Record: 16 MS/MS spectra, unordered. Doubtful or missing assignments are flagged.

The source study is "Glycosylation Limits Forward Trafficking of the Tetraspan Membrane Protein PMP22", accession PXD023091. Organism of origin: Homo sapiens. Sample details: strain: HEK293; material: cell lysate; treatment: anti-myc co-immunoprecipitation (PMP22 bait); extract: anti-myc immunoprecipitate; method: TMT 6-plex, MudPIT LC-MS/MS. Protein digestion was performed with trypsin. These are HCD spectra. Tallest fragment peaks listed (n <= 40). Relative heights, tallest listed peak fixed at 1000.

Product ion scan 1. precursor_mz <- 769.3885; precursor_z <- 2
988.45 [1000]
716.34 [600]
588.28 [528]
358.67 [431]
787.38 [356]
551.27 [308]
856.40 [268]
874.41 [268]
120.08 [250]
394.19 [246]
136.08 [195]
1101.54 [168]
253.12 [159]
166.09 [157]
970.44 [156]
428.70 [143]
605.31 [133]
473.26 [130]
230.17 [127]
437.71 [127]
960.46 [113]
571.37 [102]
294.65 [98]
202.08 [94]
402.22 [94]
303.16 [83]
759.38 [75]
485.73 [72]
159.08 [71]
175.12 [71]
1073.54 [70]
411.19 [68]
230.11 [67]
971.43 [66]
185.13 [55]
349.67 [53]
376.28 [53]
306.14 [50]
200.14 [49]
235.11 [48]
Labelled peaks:
ion	m/z
y1	166.09
y2	253.12
b2	402.22
b3	473.26
b4	588.28
b5	716.34
b6	787.38
b7	874.41
b8	988.45
b9	1101.54
y2-H2O	235.11
y3-H2O	306.14
b7-H2O	856.40
b8-H2O	970.44
b8-NH3	971.43
a6	759.38
a8	960.46
a9	1073.54
int(AS)	159.08
int(LA)	185.13
int(SN)	202.08
imm. F	120.08
intact tag	230.17
Best hit: [TMT6plex]-GDADQASNILASF
How sure: almost certain
Elemental formula: C63[13C]4H105N16[15N]O24; Calculated mass: 1536.7623 Da; Precursor mass error: +0.1 ppm; Species: Homo sapiens; Precursor neutral mass: 1536.762 Da

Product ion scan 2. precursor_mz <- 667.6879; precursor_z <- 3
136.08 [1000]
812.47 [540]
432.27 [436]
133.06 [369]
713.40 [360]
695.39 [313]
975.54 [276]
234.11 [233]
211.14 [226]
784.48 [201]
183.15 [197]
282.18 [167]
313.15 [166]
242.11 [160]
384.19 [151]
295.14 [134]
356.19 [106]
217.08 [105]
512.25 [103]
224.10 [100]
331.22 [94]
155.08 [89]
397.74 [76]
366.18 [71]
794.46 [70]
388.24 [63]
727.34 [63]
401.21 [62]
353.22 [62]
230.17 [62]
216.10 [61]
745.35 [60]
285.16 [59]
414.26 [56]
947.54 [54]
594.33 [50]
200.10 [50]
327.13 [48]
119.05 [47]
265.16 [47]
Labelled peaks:
ion	m/z
y1	133.06
y2	234.11
y8	745.35
b1	331.22
b2	432.27
b5	713.40
b6	812.47
b7	975.54
y2-H2O	216.10
y2-NH3	217.08
y8-H2O	727.34
b2-H2O	414.26
b5-H2O	695.39
b6-H2O	794.46
a6	784.48
a7	947.54
int(PG)	155.08
int(PL-CO)	183.15
int(AQ)	200.10
int(PL)	211.14
int(PGS-H2O)	224.10
int(PGS)	242.11
int(PLA)	282.18
int(APGS)	313.15
int(PGSAA)	384.19
int(PGSAAQ)	512.25
imm. Y	136.08
intact tag	230.17
Best hit: [TMT6plex]-TTPPSVYPLAPGSAAQTN
How sure: highly likely
Elemental formula: C86[13C]4H142N21[15N]O29; Calculated mass: 2000.0418 Da; Precursor mass error: +0.1 ppm; Precursor neutral mass: 2000.042 Da

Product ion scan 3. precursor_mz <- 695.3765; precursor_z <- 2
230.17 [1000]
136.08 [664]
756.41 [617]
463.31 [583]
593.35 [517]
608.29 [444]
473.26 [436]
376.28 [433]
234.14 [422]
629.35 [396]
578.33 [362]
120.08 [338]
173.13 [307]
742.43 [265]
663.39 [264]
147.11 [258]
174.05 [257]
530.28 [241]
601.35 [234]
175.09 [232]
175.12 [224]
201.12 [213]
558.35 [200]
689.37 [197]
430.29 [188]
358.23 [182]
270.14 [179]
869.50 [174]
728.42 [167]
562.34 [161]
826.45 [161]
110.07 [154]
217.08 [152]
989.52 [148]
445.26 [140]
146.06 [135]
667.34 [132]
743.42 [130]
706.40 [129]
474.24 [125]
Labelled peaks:
ion	m/z
y1	376.28
y3	562.34
y4	663.39
y5	826.45
y6	989.52
b2	201.12
b3-H2O	270.14
a2	173.13
imm. Y	136.08
intact tag	230.17
Best hit: SISLYYTGEK[TMT6plex]
How sure: almost certain
Elemental formula: C61[13C]4H101N12[15N]O20; Calculated mass: 1388.7390 Da; Precursor mass error: -0.4 ppm; Species: Homo sapiens; Precursor neutral mass: 1388.738 Da

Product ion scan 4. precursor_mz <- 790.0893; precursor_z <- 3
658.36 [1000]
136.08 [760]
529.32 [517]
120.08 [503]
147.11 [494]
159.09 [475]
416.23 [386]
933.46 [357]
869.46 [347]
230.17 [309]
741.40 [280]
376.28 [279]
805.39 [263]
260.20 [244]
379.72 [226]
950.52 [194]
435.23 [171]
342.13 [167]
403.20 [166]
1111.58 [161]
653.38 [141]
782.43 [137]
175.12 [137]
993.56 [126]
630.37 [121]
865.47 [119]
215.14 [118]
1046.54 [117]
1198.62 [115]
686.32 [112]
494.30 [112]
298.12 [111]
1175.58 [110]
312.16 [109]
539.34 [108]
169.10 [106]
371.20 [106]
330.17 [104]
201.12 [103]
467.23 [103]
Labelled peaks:
ion	m/z
y1	175.12
imm. W	159.09
intact tag	230.17
Best hit: [TMT6plex]-VTETLAAWSDHRPIC[Carbamidomethyl]RAR
How sure: less likely
Next best: [TMT6plex]-AISTN[Deamidated]SELSTFRSDILDLR (less likely)
Precursor neutral mass: 2367.246 Da

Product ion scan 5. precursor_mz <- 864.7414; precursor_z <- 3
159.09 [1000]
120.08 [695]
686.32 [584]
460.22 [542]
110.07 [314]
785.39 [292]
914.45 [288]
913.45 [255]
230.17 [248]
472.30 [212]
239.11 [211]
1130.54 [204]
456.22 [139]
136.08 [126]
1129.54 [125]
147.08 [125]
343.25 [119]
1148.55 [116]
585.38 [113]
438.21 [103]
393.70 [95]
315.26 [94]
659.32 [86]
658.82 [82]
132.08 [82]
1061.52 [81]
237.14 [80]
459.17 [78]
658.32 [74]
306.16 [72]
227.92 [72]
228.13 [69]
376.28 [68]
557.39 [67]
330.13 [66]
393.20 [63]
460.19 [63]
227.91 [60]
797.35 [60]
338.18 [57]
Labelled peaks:
ion	m/z
y1	147.08
y4	456.22
b2	460.22
b4	686.32
b5	785.39
b6	913.45
y4-H2O	438.21
b8-H2O	1129.54
a4	658.32
int(VQ)	228.13
int(VH)	237.14
int(HT)	239.11
int(VDD)	330.13
int(VHT)	338.18
int(DDVE)	459.17
imm. H	110.07
imm. F	120.08
imm. W	159.09
intact tag	230.17
b6 isotope	914.45
Best hit: [TMT6plex]-DDPEVQFSWFVDDVEVHTAQ
How sure: highly likely
Elemental formula: C114[13C]4H167N26[15N]O39; Calculated mass: 2591.2019 Da; Precursor mass error: +0.2 ppm; Precursor neutral mass: 2591.202 Da

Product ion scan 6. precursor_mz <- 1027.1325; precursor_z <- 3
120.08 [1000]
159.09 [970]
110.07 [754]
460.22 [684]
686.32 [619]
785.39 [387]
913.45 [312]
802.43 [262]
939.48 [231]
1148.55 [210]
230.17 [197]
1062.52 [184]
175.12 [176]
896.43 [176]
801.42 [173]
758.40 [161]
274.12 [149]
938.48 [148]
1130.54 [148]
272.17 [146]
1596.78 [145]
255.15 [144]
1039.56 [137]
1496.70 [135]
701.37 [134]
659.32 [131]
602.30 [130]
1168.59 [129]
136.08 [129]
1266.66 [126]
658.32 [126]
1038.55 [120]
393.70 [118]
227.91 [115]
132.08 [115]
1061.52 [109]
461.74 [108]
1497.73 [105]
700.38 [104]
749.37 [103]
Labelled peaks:
ion	m/z
y1	175.12
b3	602.30
b4	749.37
b5	896.43
imm. H	110.07
imm. F	120.08
intact tag	230.17
Best hit: [TMT6plex]-EQDFFFELDAMDHLQSFIADC[Carbamidomethyl]DR with an M+1 precursor
How sure: about even
Precursor neutral mass: 3078.376 Da (M+1 peak)

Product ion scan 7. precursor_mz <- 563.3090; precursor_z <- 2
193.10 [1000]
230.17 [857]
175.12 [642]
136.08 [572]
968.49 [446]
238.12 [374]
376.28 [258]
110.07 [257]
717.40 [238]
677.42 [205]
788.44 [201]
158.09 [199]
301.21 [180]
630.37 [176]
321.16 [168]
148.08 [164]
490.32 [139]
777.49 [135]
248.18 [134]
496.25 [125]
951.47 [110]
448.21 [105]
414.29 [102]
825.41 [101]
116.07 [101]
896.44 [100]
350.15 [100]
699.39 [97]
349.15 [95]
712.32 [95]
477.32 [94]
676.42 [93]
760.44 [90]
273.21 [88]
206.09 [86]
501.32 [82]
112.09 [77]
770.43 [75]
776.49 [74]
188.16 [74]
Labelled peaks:
ion	m/z
y1	175.12
y4	496.25
y6	712.32
y7	825.41
b1	301.21
b2	414.29
b3	501.32
b4	630.37
b5	717.40
b6	788.44
y1-NH3	158.09
y2-NH3	321.16
b5-H2O	699.39
b6-H2O	770.43
a1	273.21
a6	760.44
imm. R-NH3	112.09
imm. Y	136.08
intact tag	230.17
Best hit: [TMT6plex]-AISESAYR
How sure: almost certain
Elemental formula: C46[13C]4H81N12[15N]O16; Calculated mass: 1124.6029 Da; Precursor mass error: +0.5 ppm; Species: Homo sapiens; Precursor neutral mass: 1124.603 Da

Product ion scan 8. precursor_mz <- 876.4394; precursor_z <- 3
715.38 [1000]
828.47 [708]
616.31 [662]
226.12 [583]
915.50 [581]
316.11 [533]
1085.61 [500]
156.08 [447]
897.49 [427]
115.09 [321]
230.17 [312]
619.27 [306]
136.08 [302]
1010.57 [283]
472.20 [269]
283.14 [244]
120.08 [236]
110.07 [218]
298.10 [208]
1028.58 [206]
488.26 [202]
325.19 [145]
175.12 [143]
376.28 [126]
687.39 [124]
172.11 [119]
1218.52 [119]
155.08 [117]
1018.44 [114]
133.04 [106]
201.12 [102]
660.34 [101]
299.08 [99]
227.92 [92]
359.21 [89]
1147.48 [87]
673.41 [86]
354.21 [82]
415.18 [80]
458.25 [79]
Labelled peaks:
ion	m/z
y1	156.08
y2	316.11
y3	415.18
y4	472.20
y5	619.27
y9	1018.44
y10	1147.48
y11	1218.52
b1	359.21
b2	488.26
b3	616.31
b4	715.38
b5	828.47
b6	915.50
b7	1028.58
b8	1085.61
y2-H2O	298.10
b6-H2O	897.49
b7-H2O	1010.57
a4	687.39
int(GP)	155.08
int(IS)	201.12
int(PQ)	226.12
int(GPQ)	283.14
int(PQV)	325.19
imm. H	110.07
imm. F	120.08
imm. C(cam)	133.04
intact tag	230.17
Best hit: [TMT6plex]-EEQVISLGPQVAEGENVFGVC[Carbamidomethyl]H
How sure: almost certain
Elemental formula: C111[13C]4H180N29[15N]O38S; Calculated mass: 2626.2900 Da; Precursor mass error: +2.4 ppm; Species: Homo sapiens; Precursor neutral mass: 2626.296 Da

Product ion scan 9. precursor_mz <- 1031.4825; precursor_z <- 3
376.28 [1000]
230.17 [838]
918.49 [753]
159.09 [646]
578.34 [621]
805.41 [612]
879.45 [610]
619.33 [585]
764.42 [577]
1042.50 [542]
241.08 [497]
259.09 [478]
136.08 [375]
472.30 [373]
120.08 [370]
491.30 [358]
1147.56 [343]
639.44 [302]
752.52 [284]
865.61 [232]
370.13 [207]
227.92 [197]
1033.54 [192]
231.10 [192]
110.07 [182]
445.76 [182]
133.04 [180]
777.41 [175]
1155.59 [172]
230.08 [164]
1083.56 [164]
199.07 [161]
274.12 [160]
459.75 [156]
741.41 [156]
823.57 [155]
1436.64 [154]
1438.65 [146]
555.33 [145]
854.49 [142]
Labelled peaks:
ion	m/z
y1	376.28
y2	491.30
y3	578.34
y4	764.42
y5	879.45
y6	1042.50
y7	1155.59
b2	472.30
b3	619.33
b4	805.41
b5	918.49
b7	1147.56
b9	1436.64
b3-CH4SO	555.33
b4-CH4SO	741.41
b5-CH4SO	854.49
a4	777.41
int(ND)	230.08
int(EE-CO)	231.10
int(EE-H2O)	241.08
int(EE)	259.09
int(WS)	274.12
imm. C(cam)	133.04
imm. Y	136.08
imm. W	159.09
intact tag	230.17
Best hit: [TMT6plex]-EIM[Oxidation]WINDC[Carbamidomethyl]EEEELLYDWSDK[TMT6plex] with an M+1 precursor
How sure: almost certain
Elemental formula: C131[13C]8H205N27[15N]2O46S2; Calculated mass: 3090.4244 Da; Species: Homo sapiens; Precursor neutral mass: 3091.426 Da (M+1 peak)

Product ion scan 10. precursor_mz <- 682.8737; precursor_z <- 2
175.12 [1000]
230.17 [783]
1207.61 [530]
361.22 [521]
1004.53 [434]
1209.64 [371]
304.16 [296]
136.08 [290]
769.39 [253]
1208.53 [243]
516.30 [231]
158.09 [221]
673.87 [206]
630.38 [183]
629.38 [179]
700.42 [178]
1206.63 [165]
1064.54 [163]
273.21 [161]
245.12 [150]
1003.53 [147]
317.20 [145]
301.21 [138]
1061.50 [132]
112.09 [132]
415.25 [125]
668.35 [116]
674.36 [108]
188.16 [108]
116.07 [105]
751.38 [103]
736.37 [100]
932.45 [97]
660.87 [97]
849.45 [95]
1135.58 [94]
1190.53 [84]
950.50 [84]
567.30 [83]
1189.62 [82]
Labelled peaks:
ion	m/z
y1	175.12
y3	361.22
b1	301.21
b2	415.25
b3	516.30
b4	629.38
b5	700.42
b8	1003.53
b10	1189.62
y1-NH3	158.09
y2-NH3	245.12
a1	273.21
imm. R-NH3	112.09
intact tag	230.17
b4 isotope	630.38
b8 isotope	1004.53
Best hit: [TMT6plex]-ANTLATSDVSR with an M+1 precursor
How sure: almost certain
Elemental formula: C53[13C]4H99N16[15N]O21; Calculated mass: 1362.7306 Da; Species: Homo sapiens; Precursor neutral mass: 1363.733 Da (M+1 peak)

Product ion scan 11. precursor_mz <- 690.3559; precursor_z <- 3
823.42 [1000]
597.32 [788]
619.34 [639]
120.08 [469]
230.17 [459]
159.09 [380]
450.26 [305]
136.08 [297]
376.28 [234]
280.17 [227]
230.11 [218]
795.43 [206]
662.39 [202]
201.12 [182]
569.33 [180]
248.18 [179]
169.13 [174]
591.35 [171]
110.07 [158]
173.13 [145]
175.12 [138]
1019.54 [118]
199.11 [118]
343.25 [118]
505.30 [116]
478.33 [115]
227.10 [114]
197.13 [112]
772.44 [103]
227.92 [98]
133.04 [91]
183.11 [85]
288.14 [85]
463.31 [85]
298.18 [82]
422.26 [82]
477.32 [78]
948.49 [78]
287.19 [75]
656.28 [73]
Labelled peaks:
ion	m/z
y1	175.12
y5	656.28
b5	772.44
imm. C(cam)	133.04
imm. Y	136.08
intact tag	230.17
Best hit: [TMT6plex]-NLSVEAEVDLLSYC[Carbamidomethyl]AR with an M+1 precursor
How sure: less likely
Next best: [TMT6plex]-IGSGVERM[Oxidation]GAGMGFGLER (less likely)
Precursor neutral mass: 2068.046 Da (M+1 peak)

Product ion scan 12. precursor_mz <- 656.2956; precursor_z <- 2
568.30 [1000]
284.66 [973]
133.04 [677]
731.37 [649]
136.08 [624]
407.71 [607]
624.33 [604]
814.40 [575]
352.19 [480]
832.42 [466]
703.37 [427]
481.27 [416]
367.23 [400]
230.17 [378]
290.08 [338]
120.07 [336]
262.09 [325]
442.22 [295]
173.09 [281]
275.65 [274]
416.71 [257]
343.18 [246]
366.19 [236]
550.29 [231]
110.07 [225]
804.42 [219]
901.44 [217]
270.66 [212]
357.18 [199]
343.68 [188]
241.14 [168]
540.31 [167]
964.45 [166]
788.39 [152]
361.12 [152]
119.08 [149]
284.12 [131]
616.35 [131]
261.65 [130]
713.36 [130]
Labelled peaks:
ion	m/z
y1	120.07
b1	367.23
b2	481.27
b3	568.30
b4	731.37
b4 2+	366.19
b5	832.42
b5 2+	416.71
y2-H2O	173.09
b3-H2O	550.29
b4-H2O	713.36
b4-H2O 2+	357.18
b5-H2O	814.40
b5-H2O 2+	407.71
a3	540.31
a4	703.37
a5	804.42
int(TC[Carbamidomethyl])	262.09
int(C[Carbamidomethyl]E)	290.08
int(C[Carbamidomethyl]EA)	361.12
imm. H	110.07
imm. C(cam)	133.04
imm. Y	136.08
intact tag	230.17
Best hit: [TMT6plex]-HNSYTC[Carbamidomethyl]EAT
How sure: almost certain
Elemental formula: C51[13C]4H83N14[15N]O20S; Calculated mass: 1310.5764 Da; Precursor mass error: +0.2 ppm; Precursor neutral mass: 1310.577 Da

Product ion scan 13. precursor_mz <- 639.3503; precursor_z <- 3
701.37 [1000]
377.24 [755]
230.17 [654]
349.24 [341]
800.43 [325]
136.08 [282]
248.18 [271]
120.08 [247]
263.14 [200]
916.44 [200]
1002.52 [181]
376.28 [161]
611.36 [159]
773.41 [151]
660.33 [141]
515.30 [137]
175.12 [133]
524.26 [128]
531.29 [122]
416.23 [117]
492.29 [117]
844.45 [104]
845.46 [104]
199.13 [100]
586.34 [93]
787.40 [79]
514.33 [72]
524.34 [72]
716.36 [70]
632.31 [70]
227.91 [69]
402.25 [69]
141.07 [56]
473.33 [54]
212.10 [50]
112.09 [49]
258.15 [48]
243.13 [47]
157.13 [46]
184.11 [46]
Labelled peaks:
ion	m/z
y1	175.12
y3	402.25
y4	531.29
y5	660.33
y6	773.41
y7	844.45
y9	1002.52
b2	416.23
b3	515.30
b4	586.34
b5	701.37
b6	800.43
imm. R-NH3	112.09
intact tag	230.17
y7 isotope	845.46
Best hit: [TMT6plex]-ADVADVLGTALEELNR with an M+1 precursor
How sure: almost certain
Elemental formula: C79[13C]4H140N21[15N]O29; Calculated mass: 1914.0261 Da; Species: Homo sapiens; Precursor neutral mass: 1915.029 Da (M+1 peak)

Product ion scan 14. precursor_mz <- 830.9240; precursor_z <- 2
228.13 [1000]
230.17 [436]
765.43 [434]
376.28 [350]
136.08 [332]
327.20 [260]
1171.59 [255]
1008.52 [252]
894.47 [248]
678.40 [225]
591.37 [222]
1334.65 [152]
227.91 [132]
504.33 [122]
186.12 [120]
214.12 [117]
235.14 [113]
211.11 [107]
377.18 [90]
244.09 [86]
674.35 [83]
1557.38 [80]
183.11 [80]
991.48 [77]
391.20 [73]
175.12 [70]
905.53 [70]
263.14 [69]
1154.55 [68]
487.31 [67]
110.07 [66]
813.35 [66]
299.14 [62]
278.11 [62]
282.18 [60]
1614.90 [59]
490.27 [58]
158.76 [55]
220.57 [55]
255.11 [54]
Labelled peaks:
ion	m/z
y1	376.28
y2	504.33
y3	591.37
y4	678.40
y5	765.43
y6	894.47
y7	1008.52
y8	1171.59
y9	1334.65
b2	228.13
b3	327.20
b4	490.27
y2-NH3	487.31
y7-NH3	991.48
y8-NH3	1154.55
b2-NH3	211.11
int(NV-CO)	186.12
int(NV)	214.12
int(VY-CO)	235.14
int(NE)	244.09
int(VY)	263.14
int(YN)	278.11
int(NVY)	377.18
imm. Y	136.08
intact tag	230.17
Best hit: INVYYNESSSQK[TMT6plex]
How sure: almost certain
Elemental formula: C70[13C]4H114N17[15N]O25; Calculated mass: 1659.8307 Da; Precursor mass error: +1.6 ppm; Species: Homo sapiens; Precursor neutral mass: 1659.833 Da

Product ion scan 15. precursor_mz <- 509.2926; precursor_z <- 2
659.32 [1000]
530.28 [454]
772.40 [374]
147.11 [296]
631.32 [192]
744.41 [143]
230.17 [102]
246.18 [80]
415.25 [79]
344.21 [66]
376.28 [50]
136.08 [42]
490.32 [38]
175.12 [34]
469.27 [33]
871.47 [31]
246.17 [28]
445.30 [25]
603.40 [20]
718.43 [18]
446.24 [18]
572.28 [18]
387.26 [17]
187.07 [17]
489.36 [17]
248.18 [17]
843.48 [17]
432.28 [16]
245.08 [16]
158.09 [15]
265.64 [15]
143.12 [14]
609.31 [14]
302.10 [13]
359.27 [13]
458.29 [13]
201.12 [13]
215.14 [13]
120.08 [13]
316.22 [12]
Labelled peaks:
ion	m/z
y1	376.28
y2	490.32
y3	603.40
y4	718.43
a2	143.12
intact tag	230.17
Best hit: LGEDLNK[TMT6plex]
How sure: more likely than not
Precursor neutral mass: 1016.571 Da

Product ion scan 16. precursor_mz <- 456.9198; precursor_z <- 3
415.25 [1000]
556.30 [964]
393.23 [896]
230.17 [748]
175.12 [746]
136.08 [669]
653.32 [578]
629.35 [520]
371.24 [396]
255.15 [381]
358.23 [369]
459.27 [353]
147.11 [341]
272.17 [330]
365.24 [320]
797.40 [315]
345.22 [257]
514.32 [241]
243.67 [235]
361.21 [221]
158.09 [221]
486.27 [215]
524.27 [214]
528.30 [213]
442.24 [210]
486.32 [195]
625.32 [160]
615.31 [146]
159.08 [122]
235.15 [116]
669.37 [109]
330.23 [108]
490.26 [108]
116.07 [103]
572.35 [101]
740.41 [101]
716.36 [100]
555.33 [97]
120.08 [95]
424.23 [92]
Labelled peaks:
ion	m/z
y1	175.12
y3	345.22
y4	459.27
y5	572.35
y6	669.37
y7	740.41
b1	358.23
b2	415.25
b3	514.32
b4	629.35
b6	797.40
y1-NH3	158.09
y4-NH3	442.24
y5-NH3	555.33
a1	330.23
a3	486.32
intact tag	230.17
Best hit: [TMT6plex]-QGVDAD[Dehydrated]INGLR
How sure: highly likely
Elemental formula: C55[13C]4H98N17[15N]O19; Calculated mass: 1367.7360 Da; Precursor mass error: +1.1 ppm; Species: Homo sapiens; Precursor neutral mass: 1367.738 Da